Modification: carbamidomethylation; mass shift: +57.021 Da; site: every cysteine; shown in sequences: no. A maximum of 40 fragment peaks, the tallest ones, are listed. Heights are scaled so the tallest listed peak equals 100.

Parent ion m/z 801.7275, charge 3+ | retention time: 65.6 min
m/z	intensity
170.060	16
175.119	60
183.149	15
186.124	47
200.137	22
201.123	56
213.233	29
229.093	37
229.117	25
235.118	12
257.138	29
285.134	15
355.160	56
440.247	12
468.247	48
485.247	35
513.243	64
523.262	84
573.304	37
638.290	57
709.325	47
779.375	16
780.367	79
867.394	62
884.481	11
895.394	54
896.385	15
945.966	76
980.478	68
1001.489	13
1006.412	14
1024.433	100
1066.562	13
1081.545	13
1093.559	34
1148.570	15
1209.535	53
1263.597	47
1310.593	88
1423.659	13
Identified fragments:
1024.433: y(9)
1310.593: y(12)
523.262: y(4)
780.367: y(7)
945.966: y(17)++
980.478: b(8)
513.243: b(4)
867.394: b(7)
175.119: y(1)
638.290: y(5)
201.123: a(2)
355.160: internal PEQ
895.394: y(8)
1209.535: y(11)
468.247: internal PEQL
709.325: y(6)
186.124: internal GK
485.247: a(4)
1093.559: b(9)
257.138: internal FH-CO
229.117: b(2)
285.134: internal FH
1006.412: y(9)-H2O
1423.659: y(13)
235.118: internal HP
Sequence: DLFHPEQLITGKEDAAN[+0.9840]NYAR - 95%
Modified residues: deamidation on N17
Molecular formula: C105H159N29O36
Calculated mass: 2402.1503 Da
Cleavages seen: 13 of 20
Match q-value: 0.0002
Taxon: Dreissena polymorpha
Precursor neutral mass: 2402.161 Da
Order taken from the database: D1-L2, F3-H4, P5-Q7, G11-K12, N18-A20

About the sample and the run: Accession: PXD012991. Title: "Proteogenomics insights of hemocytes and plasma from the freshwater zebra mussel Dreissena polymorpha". Species: Dreissena polymorpha. Digestion protease: trypsin. Instrument for these spectra: Q Exactive.